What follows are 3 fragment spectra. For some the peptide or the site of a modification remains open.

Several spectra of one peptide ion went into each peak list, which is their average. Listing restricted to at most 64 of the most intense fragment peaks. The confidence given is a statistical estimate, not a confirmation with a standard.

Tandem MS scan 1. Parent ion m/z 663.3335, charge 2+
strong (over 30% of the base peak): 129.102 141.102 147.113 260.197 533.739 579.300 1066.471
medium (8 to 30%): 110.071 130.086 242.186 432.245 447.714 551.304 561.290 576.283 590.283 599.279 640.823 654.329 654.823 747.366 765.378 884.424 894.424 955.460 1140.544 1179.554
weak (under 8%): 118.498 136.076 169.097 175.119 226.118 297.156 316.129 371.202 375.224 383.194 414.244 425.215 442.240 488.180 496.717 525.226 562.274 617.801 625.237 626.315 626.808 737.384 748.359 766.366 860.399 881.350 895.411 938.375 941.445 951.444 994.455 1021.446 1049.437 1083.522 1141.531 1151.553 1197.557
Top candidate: K(+57.02)GQAHWEGDIK
Conf.: 0.55
Competing matches: (+57.02)-KGQAHWEGDIK - 0.45
Organism: Escherichia coli
Fragment ions under the best match: 260.20: y2 | 533.74: b9^2 | 1066.47: b9 | 147.11: y1 | 129.10: y1-18 | 579.30: b5 | 130.09: y1-17 | 747.37: y6 | 432.25: y4 | 654.82: precursor-17^2 | 654.33: precursor-18^2 | 894.42: b7 | 561.29: y5 | 1179.55: b10 | 765.38: b6 | 590.28: b10^2 | 884.42: y7 | 242.19: y2-18 | 551.30: a5 | 1140.54: y10 | 955.46: y8 | 110.07: immonium H | 447.71: b7^2 | 562.27: b5-17 | 525.23: b9-17^2 | 425.22: b4-17 | 226.12: b2-17 | 1151.55: a10 | 748.36: b6-17 | 1049.44: b9-17 | 371.20: b3 | 442.24: b4 | 1141.53: y10+i | 488.18: internal WEGD | 383.19: b6^2 | 737.38: a6 | 414.24: a4 | 1083.52: y9 | 375.22: y3 | 316.13: internal WE | 951.44: b8

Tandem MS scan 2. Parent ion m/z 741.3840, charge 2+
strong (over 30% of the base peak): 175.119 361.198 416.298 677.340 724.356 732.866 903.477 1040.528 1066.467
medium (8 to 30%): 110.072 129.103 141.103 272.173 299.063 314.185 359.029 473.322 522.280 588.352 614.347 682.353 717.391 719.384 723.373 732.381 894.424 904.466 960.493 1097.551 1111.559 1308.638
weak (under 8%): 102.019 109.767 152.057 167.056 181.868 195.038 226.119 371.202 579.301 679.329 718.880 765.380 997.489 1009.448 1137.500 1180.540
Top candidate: KGQAH(+57.02)WEGDIKR
Conf.: 0.95
Competing matches: none found
Molecular formula: C64H100N22O19
Intensity explained: 53%
Organism: Escherichia coli
Stretches of unproven order: G2-Q3, G8-D9, I10-K11
Fragment ions: 175.12: y1 | 732.87: precursor-17^2 | 903.48: y7 | 416.30: y3 | 677.34: y11^2 | 1066.47: b9 | 1097.55: y8 | 717.39: y6 | 904.47: y7+i | 110.07: immonium H | 732.38: precursor-18^2 | 588.35: y5 | 894.42: b7 | 314.19: b3 | 765.38: b6 | 579.30: b5

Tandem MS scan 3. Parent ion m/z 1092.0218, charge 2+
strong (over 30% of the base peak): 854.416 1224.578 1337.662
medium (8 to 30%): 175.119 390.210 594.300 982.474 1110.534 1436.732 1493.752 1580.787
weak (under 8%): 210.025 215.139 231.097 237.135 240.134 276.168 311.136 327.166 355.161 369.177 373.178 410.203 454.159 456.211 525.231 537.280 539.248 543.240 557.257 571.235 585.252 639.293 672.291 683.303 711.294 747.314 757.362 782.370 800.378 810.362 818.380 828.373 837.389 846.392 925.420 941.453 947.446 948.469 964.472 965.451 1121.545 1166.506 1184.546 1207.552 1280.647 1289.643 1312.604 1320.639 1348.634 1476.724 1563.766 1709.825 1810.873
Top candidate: GTVS(+27.99)TESGVLNQQPYGFNTR
Conf.: 0.95
Competing matches: none found
Molecular formula: C93H143N27O34
Intensity explained: 85%
Organism: Escherichia coli
Stretches of unproven order: G1-S4
Fragment ions: 854.42: y7 | 1337.66: y11 | 1224.58: y10 | 982.47: y8 | 1580.79: y14 | 1493.75: y13 | 594.30: y5 | 1110.53: y9 | 390.21: y3 | 175.12: y1 | 1436.73: y12 | 965.45: y8-17 | 837.39: y7-17 | 828.37: b9-18 | 1320.64: y11-17 | 1709.83: y15 | 1207.55: y10-17 | 240.13: b3-18 | 537.28: y4 | 276.17: y2 | 757.36: y6 | 1184.55: b12-17 | 964.47: y8-18 | 1563.77: y14-17 | 941.45: b10-18 | 1476.72: y13-17 | 818.38: a9 | 355.16: b4-18 | 846.39: b9 | 373.18: internal ESGV | 1312.60: b13-17 | 456.21: b5-18 | 1810.87: y16 | 747.31: b8 | 585.25: b6-18 | 231.10: internal TE | 672.29: b7-18

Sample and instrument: Organism(s): Escherichia coli. The peptide ions were fragmented by HCD.